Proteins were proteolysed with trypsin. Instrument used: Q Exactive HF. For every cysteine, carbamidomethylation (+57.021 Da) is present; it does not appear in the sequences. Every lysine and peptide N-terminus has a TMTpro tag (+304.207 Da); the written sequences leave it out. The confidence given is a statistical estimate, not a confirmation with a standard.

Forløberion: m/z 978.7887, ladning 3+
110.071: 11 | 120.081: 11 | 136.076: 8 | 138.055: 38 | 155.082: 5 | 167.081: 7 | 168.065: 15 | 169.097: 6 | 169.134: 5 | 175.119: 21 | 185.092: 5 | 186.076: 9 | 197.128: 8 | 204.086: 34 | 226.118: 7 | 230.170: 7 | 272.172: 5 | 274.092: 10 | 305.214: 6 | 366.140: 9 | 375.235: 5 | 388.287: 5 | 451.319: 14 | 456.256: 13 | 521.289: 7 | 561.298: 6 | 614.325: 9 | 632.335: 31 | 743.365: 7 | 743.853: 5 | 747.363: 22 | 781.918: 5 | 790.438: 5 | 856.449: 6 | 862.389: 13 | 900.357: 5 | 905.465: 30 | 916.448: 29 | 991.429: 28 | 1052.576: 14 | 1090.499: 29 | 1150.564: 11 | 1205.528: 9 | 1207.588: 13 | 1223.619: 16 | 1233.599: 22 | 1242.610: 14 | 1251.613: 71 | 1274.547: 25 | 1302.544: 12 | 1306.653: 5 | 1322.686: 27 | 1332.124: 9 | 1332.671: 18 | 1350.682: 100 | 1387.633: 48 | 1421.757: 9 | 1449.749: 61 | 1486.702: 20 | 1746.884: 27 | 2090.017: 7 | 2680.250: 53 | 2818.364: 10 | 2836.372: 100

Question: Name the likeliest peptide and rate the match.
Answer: ERAEDSTGTVVIS[+79.9663]DVEDDAGELSR
Reliability: 99%

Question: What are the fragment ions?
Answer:
- y1, 175.119
- tag ion, 305.214
- y3, 375.235
- y5, 561.298
- y6-H2O, 614.325
- y6, 632.335
- y14-H3PO4++, 743.853
- y7, 747.363
- b12++, 781.918
- b4, 790.438
- y8, 862.389
- b5, 905.465
- y9, 991.429
- y10, 1090.499
- b8, 1150.564
- y11, 1205.528
- a9, 1223.619
- b9-H2O, 1233.599
- b9, 1251.613
- y12-H3PO4, 1274.547
- a10, 1322.686
- b10-H2O, 1332.671
- b10, 1350.682
- y13-H3PO4, 1387.633
- a11, 1421.757
- b11, 1449.749
- y14-H3PO4, 1486.702
- b14-H3PO4, 1746.884
- b17-H3PO4, 2090.017

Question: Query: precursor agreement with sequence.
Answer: Taking 978.7894 as the calculated m/z, the error equals -0.7 ppm.

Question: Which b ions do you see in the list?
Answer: b4, b5, b8, b9, b10, b11 and b12.

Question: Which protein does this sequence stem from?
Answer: Afadin- and alpha-actinin-binding protein (Ssx2ip, Q8CGZ2), residues 301 to 324.

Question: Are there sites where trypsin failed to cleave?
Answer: Missed sites: 1, after R2.